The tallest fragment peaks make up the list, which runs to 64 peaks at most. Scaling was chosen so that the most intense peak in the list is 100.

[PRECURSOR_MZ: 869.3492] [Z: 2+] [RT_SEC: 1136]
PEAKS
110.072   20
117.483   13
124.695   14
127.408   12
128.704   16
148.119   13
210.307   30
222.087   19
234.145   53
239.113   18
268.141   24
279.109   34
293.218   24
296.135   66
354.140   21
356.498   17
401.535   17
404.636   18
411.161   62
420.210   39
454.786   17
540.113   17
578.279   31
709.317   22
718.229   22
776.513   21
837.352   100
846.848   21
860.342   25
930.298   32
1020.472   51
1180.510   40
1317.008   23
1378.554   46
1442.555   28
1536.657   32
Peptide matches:
  TH(cam)DM(ox)C(cam)PDVMSAGESK (prob. 60%)
  (cam)-THDM(ox)C(cam)PDVMSAGESK (prob. 10%)
Positional isomers that this scan does not fully resolve.
Precursor neutral mass: 1736.684 Da
Annotated peaks under the best match:
| m/z | ion |
|---|---|
| 110.072 | imm. H |
| 234.145 | y2 |
| 268.141 | a2 |
| 296.135 | b2 |
| 411.161 | b3 |
| 420.210 | y4 |
| 578.279 | y6 |
| 709.317 | y7 |
| 718.229 | b5 |
| 837.352 | precursor-CH4SO²⁺ |
| 860.342 | precursor-H2O²⁺ |
| 930.298 | b7 |
| 1020.472 | y10 |
| 1180.510 | y11 |
| 1378.554 | y13-CH4SO |
| 1442.555 | y13 |

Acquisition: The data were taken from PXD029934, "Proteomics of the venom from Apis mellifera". The sample material stems from Apis mellifera. Recorded for this sample: material: crude venom. Proteins were digested with trypsin. The peptides were measured on Q Exactive HF-X.